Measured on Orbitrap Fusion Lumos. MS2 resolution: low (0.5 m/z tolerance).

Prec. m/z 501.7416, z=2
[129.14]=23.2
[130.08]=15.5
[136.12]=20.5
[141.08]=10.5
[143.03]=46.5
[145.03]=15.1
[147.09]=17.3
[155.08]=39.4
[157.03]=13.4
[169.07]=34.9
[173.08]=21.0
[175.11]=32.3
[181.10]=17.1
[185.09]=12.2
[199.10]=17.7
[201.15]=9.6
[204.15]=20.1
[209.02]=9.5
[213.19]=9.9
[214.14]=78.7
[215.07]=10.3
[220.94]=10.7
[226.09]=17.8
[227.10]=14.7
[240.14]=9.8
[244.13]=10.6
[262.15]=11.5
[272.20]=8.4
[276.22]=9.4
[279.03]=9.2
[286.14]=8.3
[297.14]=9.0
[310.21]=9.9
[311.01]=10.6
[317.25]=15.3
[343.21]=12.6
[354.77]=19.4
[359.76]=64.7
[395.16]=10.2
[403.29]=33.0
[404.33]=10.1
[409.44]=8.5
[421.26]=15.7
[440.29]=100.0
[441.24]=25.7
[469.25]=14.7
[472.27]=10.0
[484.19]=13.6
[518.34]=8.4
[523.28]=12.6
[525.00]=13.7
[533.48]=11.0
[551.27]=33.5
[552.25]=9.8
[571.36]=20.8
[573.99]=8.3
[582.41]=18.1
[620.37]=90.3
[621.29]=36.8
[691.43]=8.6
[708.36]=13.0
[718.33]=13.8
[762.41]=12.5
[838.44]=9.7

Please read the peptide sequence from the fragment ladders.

Charge 2+ and m/z 501.7416 put the neutral mass of the precursor at 1001.469 Da.

Reading from the C-terminal end, the y series starts at water plus a proton (19.018):
y1 175.11: +156.09 = R
y3 343.21: +168.10 = maybe A + P; order not shown
y4 440.29: +97.08 = P
y(n) 621.29: +181.00 = an open gap
y(n) 718.33: +97.04 = P
Final y -> MH+: 284.15 = maybe F + H, or H + M(+15.99), or K/Q + R; order not shown

b series from the N-terminal end, starting value H+ (1.007):
b2 143.03: +142.02 = tentatively A + A
b3 214.14: +71.11 = A

The complement of y 718.33 lies 71.01 from b 214.14: A

Together the steps give [gap 142.02]AAP[gap 181.00]P[gap 168.10]R, with each open stretch written as its mass.

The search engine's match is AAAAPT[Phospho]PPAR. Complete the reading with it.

The gap of 142.02 is AA, calculated 142.074.
The gap of 181.00 is T[Phospho], calculated 181.014.
The gap of 168.10 is PA, calculated 168.090.
Total: 1001.470 Da calculated, 1001.469 Da from the precursor.

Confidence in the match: near certain
Ions assigned: b2 = 143.03, y1 = 175.11, b3 = 214.14, y3 = 343.21, y6++ = 359.76, y7++ = 395.16, y4 = 440.29, y4 iso1 = 441.24, y5-H3PO4 = 523.28, y6-H3PO4 = 620.37, y5 = 621.29, y7-H3PO4 = 691.43, y6 = 718.33, y8-H3PO4 = 762.41